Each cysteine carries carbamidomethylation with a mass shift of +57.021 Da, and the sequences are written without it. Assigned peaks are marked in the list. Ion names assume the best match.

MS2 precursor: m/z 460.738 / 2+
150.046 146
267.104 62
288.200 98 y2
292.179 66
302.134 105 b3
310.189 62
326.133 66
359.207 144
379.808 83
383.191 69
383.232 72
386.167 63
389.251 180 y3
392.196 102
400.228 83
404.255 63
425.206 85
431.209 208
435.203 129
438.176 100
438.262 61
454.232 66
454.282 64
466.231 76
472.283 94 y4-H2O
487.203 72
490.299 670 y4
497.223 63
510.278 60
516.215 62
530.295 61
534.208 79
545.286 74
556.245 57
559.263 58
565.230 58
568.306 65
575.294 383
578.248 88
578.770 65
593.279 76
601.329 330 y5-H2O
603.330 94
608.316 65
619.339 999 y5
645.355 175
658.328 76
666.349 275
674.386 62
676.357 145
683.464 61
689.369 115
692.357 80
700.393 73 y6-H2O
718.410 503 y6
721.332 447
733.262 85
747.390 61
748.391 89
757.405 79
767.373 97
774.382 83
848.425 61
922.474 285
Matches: {"SDVETTLR": "99%"}
PTMs: none; Elemental formula: C37H65N11O16; Monoisotopic mass: 919.4611 Da; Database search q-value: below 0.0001; Order not shown by the fragments: S1-D2, L7-R8

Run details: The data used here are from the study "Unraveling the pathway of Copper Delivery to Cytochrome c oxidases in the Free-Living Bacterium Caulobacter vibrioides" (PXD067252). The sample derives from Caulobacter vibrioides NA1000. Washed cell pellets lysed by pressure disruption with 0.01% SDS; FASP with DTT/iodoacetamide and overnight trypsin digestion; nanoElute C18 25 cm nano-LC coupled to timsTOF Pro, DDA-PASEF, Mascot search. Cleaved with trypsin. The mass spectrometer used for acquisition was timsTOF Pro.